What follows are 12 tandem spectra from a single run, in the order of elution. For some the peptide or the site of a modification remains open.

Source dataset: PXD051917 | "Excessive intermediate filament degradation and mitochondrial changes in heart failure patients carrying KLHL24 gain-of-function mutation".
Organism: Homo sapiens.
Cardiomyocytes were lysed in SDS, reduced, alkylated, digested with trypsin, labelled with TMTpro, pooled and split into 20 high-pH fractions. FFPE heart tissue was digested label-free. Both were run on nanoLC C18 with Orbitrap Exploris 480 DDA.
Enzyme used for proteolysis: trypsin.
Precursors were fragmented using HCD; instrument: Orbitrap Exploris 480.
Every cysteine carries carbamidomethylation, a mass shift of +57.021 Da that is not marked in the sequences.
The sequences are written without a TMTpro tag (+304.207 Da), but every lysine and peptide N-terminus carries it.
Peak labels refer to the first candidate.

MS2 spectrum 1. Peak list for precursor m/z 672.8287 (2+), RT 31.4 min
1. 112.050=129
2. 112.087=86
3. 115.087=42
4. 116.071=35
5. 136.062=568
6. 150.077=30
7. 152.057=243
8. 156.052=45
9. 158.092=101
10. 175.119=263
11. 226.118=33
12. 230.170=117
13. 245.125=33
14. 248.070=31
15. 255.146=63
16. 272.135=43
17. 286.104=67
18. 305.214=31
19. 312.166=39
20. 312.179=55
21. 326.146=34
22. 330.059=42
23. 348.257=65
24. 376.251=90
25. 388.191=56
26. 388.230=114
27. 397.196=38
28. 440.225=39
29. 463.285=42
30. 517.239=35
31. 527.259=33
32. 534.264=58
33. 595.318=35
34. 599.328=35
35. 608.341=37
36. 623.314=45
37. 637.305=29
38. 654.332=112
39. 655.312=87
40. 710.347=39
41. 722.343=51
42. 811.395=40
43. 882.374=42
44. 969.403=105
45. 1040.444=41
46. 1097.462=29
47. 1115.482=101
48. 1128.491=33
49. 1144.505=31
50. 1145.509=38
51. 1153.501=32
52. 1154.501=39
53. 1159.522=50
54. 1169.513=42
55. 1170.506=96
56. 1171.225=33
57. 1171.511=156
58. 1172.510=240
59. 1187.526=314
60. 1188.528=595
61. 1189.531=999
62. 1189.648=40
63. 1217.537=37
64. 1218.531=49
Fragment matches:
mz,ion
175.12,y1
534.26,y6
722.34,y8
882.37,y9
969.40,y10
376.25,b1
463.29,b2
623.31,b3
710.35,b4
811.40,b5
158.09,y1-NH3
245.13,y2-NH3
388.19,y4-H2O
517.24,y6-NH3
348.26,a1
595.32,a3
112.09,Imm-R-NH3
305.21,tag ion
Interpretation: ASCSTAGSGSR
Confidence: 0.99
PTMs: only the fixed ones; Calculated mass: 1343.6424 Da; Backbone bonds with an ion: 6 of 10; Protein: MAP/microtubule affinity-regulating kinase 4 (MARK4, Q96L34)

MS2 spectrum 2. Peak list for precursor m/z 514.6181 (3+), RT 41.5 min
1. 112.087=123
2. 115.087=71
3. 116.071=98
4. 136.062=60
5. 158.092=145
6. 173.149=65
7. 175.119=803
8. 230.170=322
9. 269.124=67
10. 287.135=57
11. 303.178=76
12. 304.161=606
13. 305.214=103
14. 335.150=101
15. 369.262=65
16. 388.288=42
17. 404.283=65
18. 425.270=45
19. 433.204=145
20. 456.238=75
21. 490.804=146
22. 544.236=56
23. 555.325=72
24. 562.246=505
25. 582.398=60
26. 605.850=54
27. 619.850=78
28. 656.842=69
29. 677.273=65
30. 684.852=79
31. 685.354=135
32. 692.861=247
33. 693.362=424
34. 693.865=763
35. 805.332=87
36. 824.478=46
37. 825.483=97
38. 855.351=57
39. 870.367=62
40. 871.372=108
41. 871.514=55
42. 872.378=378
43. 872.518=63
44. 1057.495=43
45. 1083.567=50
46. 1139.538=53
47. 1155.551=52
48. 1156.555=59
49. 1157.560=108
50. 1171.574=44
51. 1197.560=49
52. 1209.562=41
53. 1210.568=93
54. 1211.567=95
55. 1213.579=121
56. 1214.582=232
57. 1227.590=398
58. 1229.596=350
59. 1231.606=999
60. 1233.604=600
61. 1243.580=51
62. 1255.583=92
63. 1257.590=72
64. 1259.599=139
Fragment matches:
mz,ion
175.12,y1
304.16,y2
433.20,y3
562.25,y4
677.27,y5
805.33,y6
369.26,b1++
490.80,b3++
555.33,b4++
619.85,b5++
158.09,y1-NH3
287.14,y2-NH3
544.24,y4-H2O
112.09,Imm-R-NH3
305.21,tag ion
Interpretation: KQDEEER
Confidence: 0.99
PTMs: only the fixed ones; Calculated mass: 1540.8342 Da; Backbone bonds with an ion: 6 of 6; Protein: RNA polymerase-associated protein CTR9 homolog (CTR9, Q6PD62)

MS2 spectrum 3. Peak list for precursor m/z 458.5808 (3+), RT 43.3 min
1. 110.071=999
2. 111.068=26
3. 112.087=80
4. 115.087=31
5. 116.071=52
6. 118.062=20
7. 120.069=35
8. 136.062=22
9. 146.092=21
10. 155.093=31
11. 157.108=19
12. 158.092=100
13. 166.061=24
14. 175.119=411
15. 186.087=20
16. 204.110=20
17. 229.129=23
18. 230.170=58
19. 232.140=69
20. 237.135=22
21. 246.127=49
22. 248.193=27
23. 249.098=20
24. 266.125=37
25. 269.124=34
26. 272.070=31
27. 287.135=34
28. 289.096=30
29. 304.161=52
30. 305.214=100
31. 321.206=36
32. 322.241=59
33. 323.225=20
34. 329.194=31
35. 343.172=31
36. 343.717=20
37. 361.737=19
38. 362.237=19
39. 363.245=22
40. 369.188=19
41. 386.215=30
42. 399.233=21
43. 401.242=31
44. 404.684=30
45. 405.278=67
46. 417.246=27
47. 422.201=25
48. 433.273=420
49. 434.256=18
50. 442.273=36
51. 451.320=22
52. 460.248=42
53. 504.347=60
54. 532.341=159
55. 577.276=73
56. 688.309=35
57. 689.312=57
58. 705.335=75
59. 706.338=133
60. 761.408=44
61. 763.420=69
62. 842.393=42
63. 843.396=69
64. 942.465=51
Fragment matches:
mz,ion
175.12,y1
304.16,y2
417.25,y3
577.28,y4
705.34,y5
842.39,y6
433.27,b1
532.34,b2
399.23,b4++
157.11,y1-H2O
158.09,y1-NH3
287.14,y2-NH3
688.31,y5-NH3
405.28,a1
504.35,a2
237.14,int. VH
266.13,int. HQ
289.10,int. QC
110.07,Imm-H
112.09,Imm-R-NH3
305.21,tag ion
Interpretation: QVHQCIER
Confidence: 0.99
PTMs: only the fixed ones; Calculated mass: 1372.7206 Da; Backbone bonds with an ion: 7 of 7; Protein: Protein FAM136A (FAM136A, Q96C01)

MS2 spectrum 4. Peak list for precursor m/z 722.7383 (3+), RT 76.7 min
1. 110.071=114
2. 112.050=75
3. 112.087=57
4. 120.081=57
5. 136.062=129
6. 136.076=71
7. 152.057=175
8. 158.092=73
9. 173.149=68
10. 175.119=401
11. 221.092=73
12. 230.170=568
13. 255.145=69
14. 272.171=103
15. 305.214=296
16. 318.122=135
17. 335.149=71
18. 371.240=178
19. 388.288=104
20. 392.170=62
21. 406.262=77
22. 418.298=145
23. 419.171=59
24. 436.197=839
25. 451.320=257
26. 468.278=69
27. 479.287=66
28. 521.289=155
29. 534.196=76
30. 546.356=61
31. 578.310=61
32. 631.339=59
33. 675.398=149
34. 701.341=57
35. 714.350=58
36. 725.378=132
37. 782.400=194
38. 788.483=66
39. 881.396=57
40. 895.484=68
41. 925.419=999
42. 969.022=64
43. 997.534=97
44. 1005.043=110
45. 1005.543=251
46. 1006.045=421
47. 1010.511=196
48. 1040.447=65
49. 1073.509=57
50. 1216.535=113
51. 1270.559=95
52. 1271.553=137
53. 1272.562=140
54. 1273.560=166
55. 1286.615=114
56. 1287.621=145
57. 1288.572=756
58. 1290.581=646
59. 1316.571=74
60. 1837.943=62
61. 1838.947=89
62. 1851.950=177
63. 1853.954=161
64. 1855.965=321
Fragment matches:
mz,ion
451.32,y1
418.30,b1
546.36,b2
675.40,b3
788.48,b4
112.09,Imm-R-NH3
305.21,tag ion
Interpretation: LQELEQQREEQK
Confidence: 0.90
PTMs: only the fixed ones; Calculated mass: 2165.1937 Da; Backbone bonds with an ion: 5 of 11; Protein: A-kinase anchor protein 17A (AKAP17A, Q02040)
Likely interfering peptide: TDGFGIDTCR, 2+, precursor 723.35. Ions: y1 175.12, y2 335.15, y3 436.20, b2 521.29, b3 578.31, b4 725.38, b5 782.40, b6 895.48, y8 925.42, b7 1010.51, y9 1040.45

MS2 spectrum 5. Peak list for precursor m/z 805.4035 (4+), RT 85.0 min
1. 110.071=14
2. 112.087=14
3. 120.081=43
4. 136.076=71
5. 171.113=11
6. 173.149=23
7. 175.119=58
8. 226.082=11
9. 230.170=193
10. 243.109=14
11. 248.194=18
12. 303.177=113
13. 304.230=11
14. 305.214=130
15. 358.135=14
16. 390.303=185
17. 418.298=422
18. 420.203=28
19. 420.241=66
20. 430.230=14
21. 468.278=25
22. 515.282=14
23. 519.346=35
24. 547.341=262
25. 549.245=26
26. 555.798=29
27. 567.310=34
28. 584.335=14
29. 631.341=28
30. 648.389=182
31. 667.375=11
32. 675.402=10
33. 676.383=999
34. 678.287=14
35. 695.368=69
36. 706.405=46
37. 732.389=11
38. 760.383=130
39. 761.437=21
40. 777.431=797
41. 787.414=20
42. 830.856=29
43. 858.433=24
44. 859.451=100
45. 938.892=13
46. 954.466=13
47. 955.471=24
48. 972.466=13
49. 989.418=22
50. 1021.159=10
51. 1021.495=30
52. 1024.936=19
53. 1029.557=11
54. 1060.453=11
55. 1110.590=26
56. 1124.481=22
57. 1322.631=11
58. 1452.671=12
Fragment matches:
mz,ion
175.12,y1
420.20,y3
549.25,y4
678.29,y5
1110.59,y6
555.80,y6++
420.24,b1
567.31,b2
695.37,b3
858.43,b4
972.47,b5
954.47,b5-H2O
667.38,a3
112.09,Imm-R-NH3
120.08,Imm-F
136.08,Imm-Y
305.21,tag ion
Interpretation: DFQYNEEEMKADKEEMNR
Confidence: 0.90
PTMs: only the fixed ones; Calculated mass: 3217.5841 Da; Backbone bonds with an ion: 10 of 17; Protein: V-type proton ATPase subunit C 1 (ATP6V1C1, P21283)

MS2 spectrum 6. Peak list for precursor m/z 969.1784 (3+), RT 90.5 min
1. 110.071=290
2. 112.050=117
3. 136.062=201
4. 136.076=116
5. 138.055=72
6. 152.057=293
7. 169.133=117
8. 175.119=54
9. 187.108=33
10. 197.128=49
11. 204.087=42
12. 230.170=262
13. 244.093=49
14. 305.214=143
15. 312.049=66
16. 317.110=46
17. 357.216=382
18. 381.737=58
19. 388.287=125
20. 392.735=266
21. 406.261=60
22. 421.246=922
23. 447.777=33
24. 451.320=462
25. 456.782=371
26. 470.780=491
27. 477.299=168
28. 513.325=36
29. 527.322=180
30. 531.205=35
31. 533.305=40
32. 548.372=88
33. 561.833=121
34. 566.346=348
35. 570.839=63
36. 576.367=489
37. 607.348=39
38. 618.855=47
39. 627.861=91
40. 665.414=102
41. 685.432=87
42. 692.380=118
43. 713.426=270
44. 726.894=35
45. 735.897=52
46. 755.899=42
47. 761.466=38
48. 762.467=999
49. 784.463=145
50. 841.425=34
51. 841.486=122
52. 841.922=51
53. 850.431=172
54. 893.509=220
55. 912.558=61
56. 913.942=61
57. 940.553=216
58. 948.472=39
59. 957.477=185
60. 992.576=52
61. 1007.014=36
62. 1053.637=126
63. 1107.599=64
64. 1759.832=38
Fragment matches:
mz,ion
451.32,y1
566.35,y2
665.41,y3
762.47,y4
381.74,y4++
893.51,y5
992.58,y6
1107.60,y7
406.26,b1
477.30,b2
576.37,b3
713.43,b4
357.22,b4++
784.46,b5
392.74,b5++
841.49,b6
421.25,b6++
940.55,b7
470.78,b7++
1053.64,b8
527.32,b8++
570.84,b9++
627.86,b10++
692.38,b11++
735.90,b12++
850.43,b15++
957.48,b17++
1007.01,b18++
561.83,b9-H2O++
618.86,b10-H2O++
726.89,b12-H2O++
755.90,b13-NH3++
841.43,b15-H2O++
841.92,b15-NH3++
948.47,b17-H2O++
548.37,a3
685.43,a4
912.56,a7
169.13,int. PV-CO
197.13,int. PV
244.09,int. NE
317.11,int. SGGD
110.07,Imm-H
305.21,tag ion
Interpretation: TAVHAGVISNESGGDVDVMPVDK
Confidence: 0.99
PTMs: only the fixed ones; Calculated mass: 2904.5148 Da; Backbone bonds with an ion: 20 of 22; Protein: Cysteine-rich secretory protein LCCL domain-containing 2 (CRISPLD2, Q9H0B8)

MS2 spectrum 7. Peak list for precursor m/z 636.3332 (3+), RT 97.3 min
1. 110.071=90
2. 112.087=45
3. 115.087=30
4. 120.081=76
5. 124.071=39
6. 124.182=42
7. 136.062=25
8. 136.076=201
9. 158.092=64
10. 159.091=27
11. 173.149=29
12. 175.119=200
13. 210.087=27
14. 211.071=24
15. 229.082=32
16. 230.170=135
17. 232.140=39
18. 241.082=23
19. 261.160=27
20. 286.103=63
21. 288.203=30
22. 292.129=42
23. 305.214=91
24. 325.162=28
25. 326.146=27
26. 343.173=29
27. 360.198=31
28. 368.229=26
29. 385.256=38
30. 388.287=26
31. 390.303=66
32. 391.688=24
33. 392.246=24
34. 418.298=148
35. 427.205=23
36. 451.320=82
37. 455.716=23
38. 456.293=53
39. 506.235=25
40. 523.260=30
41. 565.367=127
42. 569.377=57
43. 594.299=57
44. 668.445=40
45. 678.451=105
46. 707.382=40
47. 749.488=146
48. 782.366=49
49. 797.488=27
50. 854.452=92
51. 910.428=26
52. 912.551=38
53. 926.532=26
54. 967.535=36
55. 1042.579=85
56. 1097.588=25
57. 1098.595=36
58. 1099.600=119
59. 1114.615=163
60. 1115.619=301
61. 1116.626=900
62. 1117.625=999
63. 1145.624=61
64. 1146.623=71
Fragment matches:
mz,ion
175.12,y1
288.20,y2
385.26,y3
456.29,y4
569.38,y5
668.45,y6
797.49,y7
926.53,y8
392.25,b1
782.37,b5
910.43,b7
158.09,y1-NH3
368.23,y3-NH3
112.09,Imm-R-NH3
305.21,tag ion
Interpretation: SSMDGAGAEEVLAPLR
Confidence: 0.90
PTMs: only the fixed ones; Calculated mass: 1905.9791 Da; Backbone bonds with an ion: 11 of 15; Protein: Glycine--tRNA ligase (GARS1, P41250)

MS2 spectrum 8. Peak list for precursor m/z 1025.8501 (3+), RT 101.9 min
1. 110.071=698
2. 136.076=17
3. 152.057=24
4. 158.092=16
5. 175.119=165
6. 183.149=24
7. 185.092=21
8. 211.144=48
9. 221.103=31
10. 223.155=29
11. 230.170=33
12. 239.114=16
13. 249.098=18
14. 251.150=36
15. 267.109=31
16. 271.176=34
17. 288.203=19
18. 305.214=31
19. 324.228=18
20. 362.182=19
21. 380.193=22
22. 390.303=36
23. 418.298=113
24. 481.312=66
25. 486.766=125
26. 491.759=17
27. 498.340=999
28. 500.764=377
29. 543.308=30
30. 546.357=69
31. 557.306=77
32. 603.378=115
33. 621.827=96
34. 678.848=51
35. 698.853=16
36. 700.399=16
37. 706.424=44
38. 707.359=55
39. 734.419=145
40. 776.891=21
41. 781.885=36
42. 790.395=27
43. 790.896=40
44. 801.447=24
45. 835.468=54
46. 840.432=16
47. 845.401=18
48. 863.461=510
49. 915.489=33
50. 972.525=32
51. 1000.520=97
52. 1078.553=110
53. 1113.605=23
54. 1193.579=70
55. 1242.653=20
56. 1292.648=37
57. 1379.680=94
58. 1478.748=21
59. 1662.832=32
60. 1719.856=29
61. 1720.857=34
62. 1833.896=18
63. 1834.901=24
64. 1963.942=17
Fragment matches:
mz,ion
175.12,y1
288.20,y2
498.34,y4
700.40,y6
801.45,y7
915.49,y8
1078.55,y9
1193.58,y10
1292.65,y11
1379.68,y12
1478.75,y13
1662.83,y15
1719.86,y16
1833.90,y17
418.30,b1
546.36,b2
603.38,b3
734.42,b4
863.46,b5
1000.52,b6
500.76,b6++
1113.61,b7
557.31,b7++
1242.65,b8
621.83,b8++
678.85,b9++
707.36,b10++
158.09,y1-NH3
271.18,y2-NH3
481.31,y4-NH3
491.76,b6-H2O++
790.40,b12-H2O++
790.90,b12-NH3++
390.30,a1
706.42,a4
835.47,a5
972.53,a6
183.15,int. PL-CO
185.09,int. PS
211.14,int. PL
223.16,int. HL-CO
239.11,int. EH-CO
249.10,int. EH-H2O
251.15,int. HL
267.11,int. EH
324.23,int. PLI
362.18,int. EHL-H2O
380.19,int. EHL
110.07,Imm-H
136.08,Imm-Y
305.21,tag ion
1720.86,y16 isotope
1834.90,y17 isotope
Interpretation: IQGMEHLENGPSVSVDYNTSDPLIR
Confidence: 0.99
PTMs: only the fixed ones; Calculated mass: 3074.5304 Da; Backbone bonds with an ion: 21 of 24; Protein: Tensin-1 (TNS1, Q9HBL0)

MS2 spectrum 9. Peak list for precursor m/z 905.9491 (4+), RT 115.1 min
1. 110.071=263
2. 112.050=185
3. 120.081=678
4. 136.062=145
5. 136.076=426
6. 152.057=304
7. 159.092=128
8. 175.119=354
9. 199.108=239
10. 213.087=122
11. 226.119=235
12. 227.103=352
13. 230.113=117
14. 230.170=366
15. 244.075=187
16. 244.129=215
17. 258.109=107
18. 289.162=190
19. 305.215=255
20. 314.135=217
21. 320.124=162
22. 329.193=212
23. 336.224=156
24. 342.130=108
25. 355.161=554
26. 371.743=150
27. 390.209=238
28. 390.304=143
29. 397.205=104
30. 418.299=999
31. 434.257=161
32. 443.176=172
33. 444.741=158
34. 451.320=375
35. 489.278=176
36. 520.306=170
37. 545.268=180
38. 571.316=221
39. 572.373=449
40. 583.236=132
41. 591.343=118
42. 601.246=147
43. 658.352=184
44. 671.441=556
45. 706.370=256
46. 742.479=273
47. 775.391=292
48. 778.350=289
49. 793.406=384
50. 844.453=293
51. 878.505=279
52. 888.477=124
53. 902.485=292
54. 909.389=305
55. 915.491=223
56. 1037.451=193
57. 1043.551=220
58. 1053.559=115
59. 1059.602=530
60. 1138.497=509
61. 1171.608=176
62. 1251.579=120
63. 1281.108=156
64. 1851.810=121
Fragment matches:
mz,ion
175.12,y1
289.16,y3
390.21,y4
489.28,y5
778.35,y7
909.39,y8
1037.45,y9
1138.50,y10
1251.58,y11
1851.81,y17
418.30,b1
572.37,b3
671.44,b4
742.48,b5
1059.60,b8
390.30,a1
226.12,int. GSV-H2O
244.13,int. GSV
314.14,int. PTD
355.16,int. PEQ
443.18,int. PTDE
601.25,int. PTDESA
305.22,tag ion
Interpretation: LPGVASTEPEQLGSVPTDESAITQMCEVTGGR
Confidence: 0.90
PTMs: only the fixed ones; Calculated mass: 3619.7670 Da; Backbone bonds with an ion: 15 of 31; Protein: Integrator complex subunit 6-like (INTS6L, Q5JSJ4)

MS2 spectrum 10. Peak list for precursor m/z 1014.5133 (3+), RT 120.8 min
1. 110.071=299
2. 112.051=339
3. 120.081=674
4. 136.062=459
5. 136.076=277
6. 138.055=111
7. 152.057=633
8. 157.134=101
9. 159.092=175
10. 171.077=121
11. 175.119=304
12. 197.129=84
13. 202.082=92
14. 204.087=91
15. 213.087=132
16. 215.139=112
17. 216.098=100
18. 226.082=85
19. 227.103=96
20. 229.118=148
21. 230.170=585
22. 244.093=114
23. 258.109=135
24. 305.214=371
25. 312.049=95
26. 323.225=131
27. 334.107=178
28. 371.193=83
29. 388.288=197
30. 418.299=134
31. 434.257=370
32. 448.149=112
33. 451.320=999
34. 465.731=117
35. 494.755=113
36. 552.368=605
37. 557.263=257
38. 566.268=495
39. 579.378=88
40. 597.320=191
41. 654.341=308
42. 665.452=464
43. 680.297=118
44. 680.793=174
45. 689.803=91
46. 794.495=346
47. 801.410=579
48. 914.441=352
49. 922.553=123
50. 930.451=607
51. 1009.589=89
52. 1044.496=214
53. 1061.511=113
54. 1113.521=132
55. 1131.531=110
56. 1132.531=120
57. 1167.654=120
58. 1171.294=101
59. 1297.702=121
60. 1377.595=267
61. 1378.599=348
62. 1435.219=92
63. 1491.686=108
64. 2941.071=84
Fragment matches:
mz,ion
451.32,y1
552.37,y2
665.45,y3
794.50,y4
922.55,y5
1009.59,y6
1167.65,y8
434.26,b1
597.32,b2
654.34,b3
801.41,b4
930.45,b5
1044.50,b6
1131.53,b7
1377.60,b9
1113.52,b7-H2O
197.13,int. LT-H2O
202.08,int. NS
215.14,int. LT
216.10,int. SQ
226.08,int. EN-H2O
229.12,int. DL
244.09,int. EN
258.11,int. QE
334.11,int. SMD
371.19,int. QEL
448.15,int. NSMD
120.08,Imm-F
136.08,Imm-Y
305.21,tag ion
1132.53,b7 isotope
1378.60,b9 isotope
Interpretation: EYGFENSMDLAAIEGTSQELTK
Confidence: 0.99
PTMs: only the fixed ones; Calculated mass: 3040.5196 Da; Backbone bonds with an ion: 15 of 21; Protein: Synaptotagmin-like protein 5 (SYTL5, Q8TDW5)

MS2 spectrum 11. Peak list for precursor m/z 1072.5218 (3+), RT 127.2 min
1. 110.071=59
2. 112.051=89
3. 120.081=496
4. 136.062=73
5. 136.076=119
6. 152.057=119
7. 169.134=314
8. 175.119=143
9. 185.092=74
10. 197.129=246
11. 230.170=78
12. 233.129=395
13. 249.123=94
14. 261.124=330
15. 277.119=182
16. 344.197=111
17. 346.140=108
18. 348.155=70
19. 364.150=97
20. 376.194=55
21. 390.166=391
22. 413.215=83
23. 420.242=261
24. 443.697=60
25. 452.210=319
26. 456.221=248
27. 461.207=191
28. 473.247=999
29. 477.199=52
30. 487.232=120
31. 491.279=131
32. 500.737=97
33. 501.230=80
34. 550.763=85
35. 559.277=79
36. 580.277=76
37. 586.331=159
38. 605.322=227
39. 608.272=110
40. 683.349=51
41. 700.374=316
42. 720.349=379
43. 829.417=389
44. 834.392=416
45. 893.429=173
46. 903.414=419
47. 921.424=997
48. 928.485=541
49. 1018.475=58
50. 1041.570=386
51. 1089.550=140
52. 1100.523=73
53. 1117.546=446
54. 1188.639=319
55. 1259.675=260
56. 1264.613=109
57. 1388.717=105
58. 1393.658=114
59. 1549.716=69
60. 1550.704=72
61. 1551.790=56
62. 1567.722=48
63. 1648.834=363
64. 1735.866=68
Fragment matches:
mz,ion
175.12,y1
376.19,y4
473.25,y5
586.33,y6
700.37,y7
829.42,y8
928.49,y9
1041.57,y10
1188.64,y11
1259.68,y12
1388.72,y13
1551.79,y14
1648.83,y15
1735.87,y16
420.24,b1
491.28,b2
605.32,b3
720.35,b4
834.39,b5
921.42,b6
1018.48,b7
1117.55,b8
1264.61,b9
1393.66,b10
1567.72,b12
456.22,y5-NH3
683.35,y7-NH3
903.41,b6-H2O
1100.52,b8-NH3
1549.72,b12-H2O
1550.70,b12-NH3
893.43,a6
1089.55,a8
169.13,int. PV-CO
185.09,int. SP
197.13,int. PV
233.13,int. PY-CO
249.12,int. FE-CO
261.12,int. PY
277.12,int. FE
344.20,int. PVF
346.14,int. FES-H2O
348.16,int. SPY
364.15,int. FES
390.17,int. PYE
461.21,int. PYEA
477.20,int. SPYE
608.27,int. PYEAF
120.08,Imm-F
136.08,Imm-Y
Interpretation: DANDNSPVFESSPYEAFIVENLPGGSR
Confidence: 0.99
PTMs: only the fixed ones; Calculated mass: 3214.5379 Da; Backbone bonds with an ion: 24 of 26; Protein: Protocadherin Fat 1 (FAT1, Q14517)

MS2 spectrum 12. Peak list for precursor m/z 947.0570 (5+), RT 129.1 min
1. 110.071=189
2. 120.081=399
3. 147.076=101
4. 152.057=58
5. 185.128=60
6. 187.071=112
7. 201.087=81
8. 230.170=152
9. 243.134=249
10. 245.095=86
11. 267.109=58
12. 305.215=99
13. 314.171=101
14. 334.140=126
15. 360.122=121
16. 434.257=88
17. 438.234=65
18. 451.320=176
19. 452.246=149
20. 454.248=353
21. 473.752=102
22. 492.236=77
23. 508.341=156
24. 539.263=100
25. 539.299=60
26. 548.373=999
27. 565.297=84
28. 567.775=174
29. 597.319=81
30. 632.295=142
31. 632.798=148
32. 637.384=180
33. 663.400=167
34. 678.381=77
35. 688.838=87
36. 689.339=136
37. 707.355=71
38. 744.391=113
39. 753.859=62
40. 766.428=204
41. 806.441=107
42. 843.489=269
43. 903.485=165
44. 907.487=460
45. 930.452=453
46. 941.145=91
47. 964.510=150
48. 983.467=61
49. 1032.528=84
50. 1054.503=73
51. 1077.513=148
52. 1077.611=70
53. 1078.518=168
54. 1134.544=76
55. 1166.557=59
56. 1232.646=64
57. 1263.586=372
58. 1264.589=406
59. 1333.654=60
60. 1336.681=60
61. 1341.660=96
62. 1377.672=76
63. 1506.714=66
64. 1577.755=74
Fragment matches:
mz,ion
147.08,y1
707.36,b4
983.47,b6
1054.50,b7
689.34,b4-H2O
1577.76,p+++
120.08,Imm-F
305.22,tag ion
Interpretation: ADDTFEALCIEPFSSPPELPDVM(ox)KPQDSGSSANEQAVQ
Confidence: 0.60
Next best: anything else (0.40)
Likely interfering peptide: MELQSALEEAEASLEHEEGK, 3+, precursor 946.82. Ions: y1 451.32, y2 508.34, b2 565.30, y3 637.38, b3 678.38, y4 766.43, b4 806.44, y5 903.49, b6 964.51, y6 1032.53, y8 1232.65